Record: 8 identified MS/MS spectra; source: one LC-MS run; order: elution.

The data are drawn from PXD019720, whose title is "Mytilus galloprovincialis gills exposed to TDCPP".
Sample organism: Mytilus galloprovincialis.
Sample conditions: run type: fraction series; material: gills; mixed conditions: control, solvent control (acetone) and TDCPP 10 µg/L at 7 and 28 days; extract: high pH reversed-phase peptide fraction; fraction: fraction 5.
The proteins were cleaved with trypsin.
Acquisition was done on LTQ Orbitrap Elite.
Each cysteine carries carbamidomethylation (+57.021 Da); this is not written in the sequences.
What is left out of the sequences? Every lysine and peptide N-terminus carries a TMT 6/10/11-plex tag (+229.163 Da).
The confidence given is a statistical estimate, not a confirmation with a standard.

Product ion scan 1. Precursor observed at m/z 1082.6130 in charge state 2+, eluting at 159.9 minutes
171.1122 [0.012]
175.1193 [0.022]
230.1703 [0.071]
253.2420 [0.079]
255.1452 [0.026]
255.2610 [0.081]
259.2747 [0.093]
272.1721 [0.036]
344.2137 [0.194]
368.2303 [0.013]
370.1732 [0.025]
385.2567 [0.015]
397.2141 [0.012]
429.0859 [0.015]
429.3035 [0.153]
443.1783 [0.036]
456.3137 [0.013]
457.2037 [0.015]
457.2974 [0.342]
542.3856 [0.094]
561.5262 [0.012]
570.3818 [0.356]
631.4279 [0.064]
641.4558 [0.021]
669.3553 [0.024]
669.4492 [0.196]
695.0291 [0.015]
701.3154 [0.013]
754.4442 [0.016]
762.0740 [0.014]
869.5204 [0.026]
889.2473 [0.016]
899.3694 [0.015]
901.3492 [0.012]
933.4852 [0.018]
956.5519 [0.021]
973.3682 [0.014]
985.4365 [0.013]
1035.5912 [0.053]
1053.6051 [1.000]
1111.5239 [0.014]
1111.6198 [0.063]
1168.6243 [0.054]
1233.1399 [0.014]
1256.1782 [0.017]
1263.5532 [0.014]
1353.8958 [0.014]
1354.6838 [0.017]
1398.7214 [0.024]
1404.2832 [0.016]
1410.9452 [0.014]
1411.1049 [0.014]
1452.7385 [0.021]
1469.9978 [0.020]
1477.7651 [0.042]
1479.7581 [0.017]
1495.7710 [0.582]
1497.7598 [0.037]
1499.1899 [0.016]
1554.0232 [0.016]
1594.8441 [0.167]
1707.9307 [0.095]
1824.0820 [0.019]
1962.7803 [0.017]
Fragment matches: 175.1193 -> y_1+ +R; 272.1721 -> y_2+ +P; 385.2567 -> y_3+ +L; 869.5204 -> y_8+; 956.5519 -> y_9+ +S; 1053.6051 -> y_10+ +P; 1168.6243 -> y_11+ +D; 1398.7214 -> y_13+ +TE; 1495.7710 -> y_14+ +P; 1594.8441 -> y_15+ +V; 1707.9307 -> y_16+ +I; 344.2137 -> b_1+ +N; 457.2974 -> b_2+ +L; 570.3818 -> b_3+ +I; 669.4492 -> b_4+ +V; 1111.6198 -> b_8+; 255.1452 -> y_2-NH3+; 368.2303 -> y_3-NH3+; 1035.5912 -> y_10-H2O+; 1477.7651 -> y_14-H2O+; 429.3035 -> a_2+; 542.3856 -> a_3+; 641.4558 -> a_4+; 370.1732 -> internal-PSGQ; 443.1783 -> internal-PTED; 457.2037 -> internal-PSGQS; 230.1703 -> whole tag
Peptide candidates:
* NLIVPTEDPSGQSIVLPR 99%
Formula: C93[13C]4H163N24[15N]O30 | Error: +0.6 ppm | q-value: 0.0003 | Taxon: Mytilus galloprovincialis

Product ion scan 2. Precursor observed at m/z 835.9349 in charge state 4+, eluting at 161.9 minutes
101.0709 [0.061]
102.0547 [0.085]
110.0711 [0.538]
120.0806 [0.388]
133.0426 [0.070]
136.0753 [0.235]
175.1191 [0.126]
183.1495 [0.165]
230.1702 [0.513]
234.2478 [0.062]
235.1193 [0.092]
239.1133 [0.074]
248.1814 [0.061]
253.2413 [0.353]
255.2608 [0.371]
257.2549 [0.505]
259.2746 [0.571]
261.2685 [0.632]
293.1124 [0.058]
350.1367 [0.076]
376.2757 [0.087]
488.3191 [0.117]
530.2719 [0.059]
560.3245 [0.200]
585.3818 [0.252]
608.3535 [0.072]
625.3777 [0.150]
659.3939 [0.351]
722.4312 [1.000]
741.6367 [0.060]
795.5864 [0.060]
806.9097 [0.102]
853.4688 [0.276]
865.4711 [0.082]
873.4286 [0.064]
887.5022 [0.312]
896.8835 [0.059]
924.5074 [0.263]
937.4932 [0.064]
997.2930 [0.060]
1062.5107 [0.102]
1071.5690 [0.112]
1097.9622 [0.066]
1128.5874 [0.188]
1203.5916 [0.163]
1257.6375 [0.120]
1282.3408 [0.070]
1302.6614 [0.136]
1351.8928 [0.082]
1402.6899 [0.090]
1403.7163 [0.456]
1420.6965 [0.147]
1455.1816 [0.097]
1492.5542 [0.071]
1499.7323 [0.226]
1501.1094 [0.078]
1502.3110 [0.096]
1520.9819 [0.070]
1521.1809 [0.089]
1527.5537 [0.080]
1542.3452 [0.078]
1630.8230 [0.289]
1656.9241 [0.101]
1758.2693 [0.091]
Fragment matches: 175.1191 -> y_1+ +R; 488.3191 -> y_4+ +SII; 625.3777 -> y_5+ +H; 722.4312 -> y_6+ +P; 853.4688 -> y_7+ +M; 924.5074 -> y_8+ +A; 1071.5690 -> y_9+ +F; 1128.5874 -> y_10+ +G; 1257.6375 -> y_11+ +E; 1420.6965 -> y_12+ +Y; 1630.8230 -> y_14+ +PI; 865.4711 -> y_15++ +V; 560.3245 -> b_4+; 659.3939 -> b_5+ +V; 887.5022 -> b_7+ +LD; 1203.5916 -> b_11+; 1302.6614 -> b_12+ +V; 1403.7163 -> b_13+ +T; 608.3535 -> y_5-NH3+; 1402.6899 -> y_12-H2O+; 806.9097 -> y_14-H2O++; 235.1193 -> internal-PH; 239.1133 -> internal-TH; 293.1124 -> internal-YE; 350.1367 -> internal-YEG; 102.0547 -> immonium E; 110.0711 -> immonium H; 120.0806 -> immonium F; 136.0753 -> immonium Y; 230.1702 -> whole tag
Peptide candidates:
* TTGAVLDSGDGVTHAVPIYEGFAMPHSIIR 99%
Formula: C146[13C]4H235N38[15N]O45S | Error: -0.6 ppm | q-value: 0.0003 | Taxon: Mytilus galloprovincialis

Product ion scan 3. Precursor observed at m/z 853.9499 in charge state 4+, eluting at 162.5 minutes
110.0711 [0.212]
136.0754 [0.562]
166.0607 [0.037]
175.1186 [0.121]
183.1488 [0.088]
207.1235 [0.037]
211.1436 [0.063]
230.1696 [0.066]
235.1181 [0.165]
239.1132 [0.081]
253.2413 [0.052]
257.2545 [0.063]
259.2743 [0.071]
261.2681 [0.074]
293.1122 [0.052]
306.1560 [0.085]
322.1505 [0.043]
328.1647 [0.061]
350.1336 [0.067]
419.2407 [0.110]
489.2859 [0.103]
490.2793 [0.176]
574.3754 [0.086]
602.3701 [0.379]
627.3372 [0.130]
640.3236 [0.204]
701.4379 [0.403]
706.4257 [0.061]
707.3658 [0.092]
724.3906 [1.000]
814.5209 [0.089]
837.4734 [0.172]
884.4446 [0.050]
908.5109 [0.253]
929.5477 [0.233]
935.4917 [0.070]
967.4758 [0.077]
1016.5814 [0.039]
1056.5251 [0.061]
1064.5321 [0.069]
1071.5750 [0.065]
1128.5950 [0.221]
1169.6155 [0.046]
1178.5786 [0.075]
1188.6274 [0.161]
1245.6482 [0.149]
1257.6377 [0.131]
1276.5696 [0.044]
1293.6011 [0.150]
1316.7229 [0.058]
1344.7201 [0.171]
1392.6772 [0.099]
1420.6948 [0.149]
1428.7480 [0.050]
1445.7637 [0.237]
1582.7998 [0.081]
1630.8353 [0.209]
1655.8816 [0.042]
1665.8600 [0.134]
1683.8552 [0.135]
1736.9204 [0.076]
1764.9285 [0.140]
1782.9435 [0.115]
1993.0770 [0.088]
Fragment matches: 175.1186 -> y_1+ +R; 306.1560 -> y_2+ +M; 419.2407 -> y_3+ +I; 490.2793 -> y_4+ +A; 627.3372 -> y_5+ +H; 724.3906 -> y_6+ +P; 837.4734 -> y_7+ +L; 908.5109 -> y_8+ +A; 1071.5750 -> y_9+ +Y; 1128.5950 -> y_10+ +G; 1257.6377 -> y_11+ +E; 1420.6948 -> y_12+ +Y; 1630.8353 -> y_14+ +PI; 489.2859 -> b_3+ +TTG; 602.3701 -> b_4+ +I; 701.4379 -> b_5+ +V; 814.5209 -> b_6+ +L; 929.5477 -> b_7+ +D; 1016.5814 -> b_8+ +S; 1188.6274 -> b_10+ +GD; 1245.6482 -> b_11+ +G; 1344.7201 -> b_12+ +V; 1445.7637 -> b_13+ +T; 1683.8552 -> b_15+ +HT; 1782.9435 -> b_16+ +V; 1993.0770 -> b_18+ +PI; 707.3658 -> y_6-NH3+; 1665.8600 -> b_15-H2O+; 1764.9285 -> b_16-H2O+; 574.3754 -> a_4+; 1316.7229 -> a_12+; 1655.8816 -> a_15+; 183.1488 -> internal-PI-CO; 207.1235 -> internal-PH-CO; 211.1436 -> internal-PI; 235.1181 -> internal-PH; 239.1132 -> internal-TH; 293.1122 -> internal-YE; 350.1336 -> internal-YEG; 110.0711 -> immonium H; 136.0754 -> immonium Y; 230.1696 -> whole tag
Peptide candidates:
* TTGIVLDSGDGVTHTVPIYEGYALPHAIMR 99%
Formula: C150[13C]4H243N38[15N]O46S | Error: +0.2 ppm | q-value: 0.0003 | Taxon: Mytilus galloprovincialis

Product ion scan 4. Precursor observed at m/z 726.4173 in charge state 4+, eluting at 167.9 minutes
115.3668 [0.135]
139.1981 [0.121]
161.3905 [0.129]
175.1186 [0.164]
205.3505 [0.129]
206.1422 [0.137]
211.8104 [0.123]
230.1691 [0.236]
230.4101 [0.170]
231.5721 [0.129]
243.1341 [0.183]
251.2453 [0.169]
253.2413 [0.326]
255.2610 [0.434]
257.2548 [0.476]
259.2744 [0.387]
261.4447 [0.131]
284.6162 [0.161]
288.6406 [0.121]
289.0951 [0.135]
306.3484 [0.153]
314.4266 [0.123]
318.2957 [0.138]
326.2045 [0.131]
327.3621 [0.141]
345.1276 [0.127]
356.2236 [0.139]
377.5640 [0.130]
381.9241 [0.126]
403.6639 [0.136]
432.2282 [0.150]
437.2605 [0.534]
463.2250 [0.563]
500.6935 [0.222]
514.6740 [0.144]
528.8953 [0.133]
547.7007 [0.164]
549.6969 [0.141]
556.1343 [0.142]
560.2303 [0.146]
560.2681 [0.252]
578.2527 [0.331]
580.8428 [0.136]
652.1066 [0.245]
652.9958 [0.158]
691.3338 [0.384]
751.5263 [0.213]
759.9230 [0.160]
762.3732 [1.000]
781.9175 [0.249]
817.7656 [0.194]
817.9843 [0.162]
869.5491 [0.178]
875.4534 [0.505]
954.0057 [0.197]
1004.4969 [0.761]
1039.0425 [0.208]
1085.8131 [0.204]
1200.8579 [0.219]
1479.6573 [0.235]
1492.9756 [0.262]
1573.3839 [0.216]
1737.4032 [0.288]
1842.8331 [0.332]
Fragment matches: 175.1186 -> y_1+ +R; 463.2250 -> y_4+ +SSN; 578.2527 -> y_5+ +D; 691.3338 -> y_6+ +L; 762.3732 -> y_7+ +A; 875.4534 -> y_8+ +I; 1004.4969 -> y_9+ +E; 230.1691 -> whole tag
Peptide candidates:
* KKLEQDINELEIALDSSNR 90%
Formula: C117[13C]12H219N30[15N]3O41 | Error: +0.7 ppm | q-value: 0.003

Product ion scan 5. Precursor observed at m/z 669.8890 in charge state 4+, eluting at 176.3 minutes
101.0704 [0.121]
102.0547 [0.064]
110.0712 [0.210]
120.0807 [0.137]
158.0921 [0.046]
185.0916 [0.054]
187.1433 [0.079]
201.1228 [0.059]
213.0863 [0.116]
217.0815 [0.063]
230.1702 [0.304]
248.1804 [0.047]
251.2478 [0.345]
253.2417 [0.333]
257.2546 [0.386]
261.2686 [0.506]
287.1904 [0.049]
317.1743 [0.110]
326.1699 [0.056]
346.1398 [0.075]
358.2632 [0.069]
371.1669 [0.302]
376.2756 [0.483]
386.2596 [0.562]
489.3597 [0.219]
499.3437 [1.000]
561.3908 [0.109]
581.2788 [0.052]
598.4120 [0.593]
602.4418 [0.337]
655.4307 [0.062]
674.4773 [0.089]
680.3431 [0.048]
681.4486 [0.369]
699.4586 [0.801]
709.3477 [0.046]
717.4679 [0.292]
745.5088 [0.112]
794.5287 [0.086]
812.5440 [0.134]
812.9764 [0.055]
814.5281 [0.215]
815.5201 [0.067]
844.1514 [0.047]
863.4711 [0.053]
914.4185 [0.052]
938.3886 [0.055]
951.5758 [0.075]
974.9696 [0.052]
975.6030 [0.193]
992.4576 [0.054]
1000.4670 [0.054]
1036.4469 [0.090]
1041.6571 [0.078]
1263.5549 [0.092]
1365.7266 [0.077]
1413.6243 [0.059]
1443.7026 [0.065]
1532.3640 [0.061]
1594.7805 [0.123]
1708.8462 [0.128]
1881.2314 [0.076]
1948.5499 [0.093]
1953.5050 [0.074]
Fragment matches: 376.2756 -> y_1+ +K; 489.3597 -> y_2+ +I; 602.4418 -> y_3+ +L; 717.4679 -> y_4+ +D; 814.5281 -> y_5+ +P; 951.5758 -> y_6+ +H; 287.1904 -> b_1+ +G; 386.2596 -> b_2+ +V; 499.3437 -> b_3+ +I; 598.4120 -> b_4+ +V; 699.4586 -> b_5+ +T; 812.5440 -> b_6+ +I; 681.4486 -> b_5-H2O+; 794.5287 -> b_6-H2O+; 358.2632 -> a_2+; 185.0916 -> internal-PD-CO; 201.1228 -> internal-VT; 213.0863 -> internal-PD; 326.1699 -> internal-PDL; 102.0547 -> immonium E; 110.0712 -> immonium H; 230.1702 -> whole tag
Peptide candidates:
* GVIVTILDDGIERDHPDLIK 99%
Formula: C114[13C]8H204N28[15N]2O36 | Error: +0.2 ppm | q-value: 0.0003 | Taxon: Mytilus galloprovincialis

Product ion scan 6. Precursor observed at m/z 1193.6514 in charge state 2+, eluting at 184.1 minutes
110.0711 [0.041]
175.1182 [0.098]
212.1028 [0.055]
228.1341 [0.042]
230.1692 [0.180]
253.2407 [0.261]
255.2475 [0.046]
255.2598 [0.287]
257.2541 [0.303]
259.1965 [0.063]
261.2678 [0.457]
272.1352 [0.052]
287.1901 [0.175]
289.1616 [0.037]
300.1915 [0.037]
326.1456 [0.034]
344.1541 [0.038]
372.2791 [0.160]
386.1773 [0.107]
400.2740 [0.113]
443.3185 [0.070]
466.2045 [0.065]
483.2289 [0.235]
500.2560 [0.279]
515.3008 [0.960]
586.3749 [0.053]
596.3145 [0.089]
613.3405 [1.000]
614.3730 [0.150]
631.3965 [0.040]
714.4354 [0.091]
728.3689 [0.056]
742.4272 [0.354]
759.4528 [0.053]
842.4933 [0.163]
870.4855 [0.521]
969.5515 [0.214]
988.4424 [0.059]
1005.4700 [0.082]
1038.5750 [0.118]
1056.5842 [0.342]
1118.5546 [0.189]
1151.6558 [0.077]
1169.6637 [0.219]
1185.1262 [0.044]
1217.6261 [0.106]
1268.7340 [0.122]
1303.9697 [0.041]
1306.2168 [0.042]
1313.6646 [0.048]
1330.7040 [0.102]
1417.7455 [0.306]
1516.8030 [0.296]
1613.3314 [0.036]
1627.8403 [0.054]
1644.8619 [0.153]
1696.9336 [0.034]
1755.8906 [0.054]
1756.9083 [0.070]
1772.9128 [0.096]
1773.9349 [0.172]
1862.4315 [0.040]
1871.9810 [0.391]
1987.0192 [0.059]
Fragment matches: 175.1182 -> y_1+ +R; 289.1616 -> y_2+ +N; 500.2560 -> y_4+ +PN; 613.3405 -> y_5+ +L; 728.3689 -> y_6+ +D; 1005.4700 -> y_8+ +NY; 1118.5546 -> y_9+ +I; 1217.6261 -> y_10+ +V; 1330.7040 -> y_11+ +L; 1417.7455 -> y_12+ +S; 1516.8030 -> y_13+ +V; 1644.8619 -> y_14+ +Q; 1772.9128 -> y_15+ +Q; 1871.9810 -> y_16+ +V; 1987.0192 -> y_17+ +D; 287.1901 -> b_1+ +G; 400.2740 -> b_2+ +I; 515.3008 -> b_3+ +D; 614.3730 -> b_4+ +V; 742.4272 -> b_5+ +Q; 870.4855 -> b_6+ +Q; 969.5515 -> b_7+ +V; 1056.5842 -> b_8+ +S; 1169.6637 -> b_9+ +L; 1268.7340 -> b_10+ +V; 1773.9349 -> b_14+; 272.1352 -> y_2-NH3+; 386.1773 -> y_3-NH3+; 483.2289 -> y_4-NH3+; 596.3145 -> y_5-NH3+; 988.4424 -> y_8-NH3+; 1627.8403 -> y_14-NH3+; 1755.8906 -> y_15-NH3+; 1038.5750 -> b_8-H2O+; 1151.6558 -> b_9-H2O+; 259.1965 -> a_1+; 372.2791 -> a_2+; 586.3749 -> a_4+; 714.4354 -> a_5+; 842.4933 -> a_6+; 1185.1262 -> precursor-NH3++; 212.1028 -> internal-PN; 228.1341 -> internal-VQ; 300.1915 -> internal-VSL; 326.1456 -> internal-PNN; 230.1692 -> whole tag; 1756.9083 -> y_15-NH3+ M+1
Peptide candidates:
* GIDVQQVSLVINYDLPNNR 99%
Formula: C102[13C]4H173N28[15N]O33 | Error: +1.1 ppm | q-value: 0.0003 | Taxon: Mytilus galloprovincialis

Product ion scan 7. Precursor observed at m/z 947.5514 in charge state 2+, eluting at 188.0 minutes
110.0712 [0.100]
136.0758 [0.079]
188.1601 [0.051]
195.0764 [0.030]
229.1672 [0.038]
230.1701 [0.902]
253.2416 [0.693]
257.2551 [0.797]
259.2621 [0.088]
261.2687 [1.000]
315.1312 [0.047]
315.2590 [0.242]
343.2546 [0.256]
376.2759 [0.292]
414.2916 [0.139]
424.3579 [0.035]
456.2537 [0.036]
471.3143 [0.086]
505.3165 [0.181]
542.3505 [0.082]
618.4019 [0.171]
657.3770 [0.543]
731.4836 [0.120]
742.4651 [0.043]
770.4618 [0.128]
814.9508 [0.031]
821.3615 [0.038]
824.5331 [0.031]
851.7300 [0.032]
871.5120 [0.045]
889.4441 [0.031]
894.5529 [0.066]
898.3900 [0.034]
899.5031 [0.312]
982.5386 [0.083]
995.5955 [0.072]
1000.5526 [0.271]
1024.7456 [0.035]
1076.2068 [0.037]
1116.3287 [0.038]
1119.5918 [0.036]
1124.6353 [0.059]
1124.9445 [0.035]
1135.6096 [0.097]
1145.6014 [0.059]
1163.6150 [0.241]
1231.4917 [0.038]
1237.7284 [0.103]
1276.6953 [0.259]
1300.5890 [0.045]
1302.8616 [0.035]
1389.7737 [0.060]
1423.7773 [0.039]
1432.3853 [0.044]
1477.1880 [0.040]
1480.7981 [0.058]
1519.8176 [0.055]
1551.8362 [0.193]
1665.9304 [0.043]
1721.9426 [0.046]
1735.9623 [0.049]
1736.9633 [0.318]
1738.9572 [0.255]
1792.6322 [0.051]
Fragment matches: 376.2759 -> y_1+ +K; 505.3165 -> y_2+ +E; 618.4019 -> y_3+ +L; 731.4836 -> y_4+ +L; 894.5529 -> y_5+ +Y; 995.5955 -> y_6+ +T; 1124.6353 -> y_7+ +E; 1237.7284 -> y_8+ +I; 1423.7773 -> y_10+ +AD; 1480.7981 -> y_11+ +G; 1551.8362 -> y_12+ +A; 343.2546 -> b_1+ +I; 414.2916 -> b_2+ +A; 471.3143 -> b_3+ +G; 542.3505 -> b_4+ +A; 657.3770 -> b_5+ +D; 770.4618 -> b_6+ +I; 899.5031 -> b_7+ +E; 1000.5526 -> b_8+ +T; 1163.6150 -> b_9+ +Y; 1276.6953 -> b_10+ +L; 1389.7737 -> b_11+ +L; 982.5386 -> b_8-H2O+; 1145.6014 -> b_9-H2O+; 315.2590 -> a_1+; 742.4651 -> a_6+; 871.5120 -> a_7+; 315.1312 -> internal-AGAD; 136.0758 -> immonium Y; 230.1701 -> whole tag
Peptide candidates:
* IAGADIETYLLEK 99%
Formula: C81[13C]8H146N16[15N]2O26 | Error: +0.9 ppm | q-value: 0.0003

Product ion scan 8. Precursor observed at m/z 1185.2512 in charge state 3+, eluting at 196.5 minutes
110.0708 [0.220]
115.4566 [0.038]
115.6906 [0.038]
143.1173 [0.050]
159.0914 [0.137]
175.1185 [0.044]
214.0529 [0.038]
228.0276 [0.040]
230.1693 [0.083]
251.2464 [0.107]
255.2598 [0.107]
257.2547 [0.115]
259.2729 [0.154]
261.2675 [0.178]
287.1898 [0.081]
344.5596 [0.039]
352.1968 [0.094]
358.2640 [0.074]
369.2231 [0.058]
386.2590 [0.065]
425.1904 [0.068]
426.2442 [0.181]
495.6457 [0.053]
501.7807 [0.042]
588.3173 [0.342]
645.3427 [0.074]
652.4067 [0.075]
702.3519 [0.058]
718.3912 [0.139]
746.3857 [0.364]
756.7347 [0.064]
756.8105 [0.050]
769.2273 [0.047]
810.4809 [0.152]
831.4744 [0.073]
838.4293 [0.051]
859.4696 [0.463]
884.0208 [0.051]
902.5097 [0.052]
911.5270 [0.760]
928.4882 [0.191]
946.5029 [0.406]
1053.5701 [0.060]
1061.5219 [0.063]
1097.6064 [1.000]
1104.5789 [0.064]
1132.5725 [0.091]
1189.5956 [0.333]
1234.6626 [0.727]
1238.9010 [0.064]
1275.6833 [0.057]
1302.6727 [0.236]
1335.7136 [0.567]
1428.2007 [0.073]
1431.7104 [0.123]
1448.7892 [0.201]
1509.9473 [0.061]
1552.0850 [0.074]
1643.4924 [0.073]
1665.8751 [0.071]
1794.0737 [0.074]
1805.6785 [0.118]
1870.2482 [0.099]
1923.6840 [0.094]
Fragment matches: 175.1185 -> y_1+ +R; 369.2231 -> y_3+ +PP; 426.2442 -> y_4+ +G; 652.4067 -> y_6+ +II; 810.4809 -> y_8+ +GT; 911.5270 -> y_9+ +T; 1097.6064 -> y_10+ +W; 1234.6626 -> y_11+ +H; 1335.7136 -> y_12+ +T; 1448.7892 -> y_13+ +L; 287.1898 -> b_1+ +G; 386.2590 -> b_2+ +V; 588.3173 -> b_4+ +SD; 645.3427 -> b_5+ +G; 746.3857 -> b_6+ +T; 859.4696 -> b_7+ +I; 946.5029 -> b_8+ +S; 1132.5725 -> b_9+ +W; 1189.5956 -> b_10+ +G; 1302.6727 -> b_11+ +L; 352.1968 -> y_3-NH3+; 928.4882 -> b_8-H2O+; 358.2640 -> a_2+; 718.3912 -> a_6+; 831.4744 -> a_7+; 1104.5789 -> a_9+; 425.1904 -> internal-THW; 110.0708 -> immonium H; 159.0914 -> immonium W; 230.1693 -> whole tag
Peptide candidates:
* GVSDGTISWGLENDDDNTLTHWTGTIIGPPR 99%
Formula: C152[13C]4H238N41[15N]O53 | Error: -0.2 ppm | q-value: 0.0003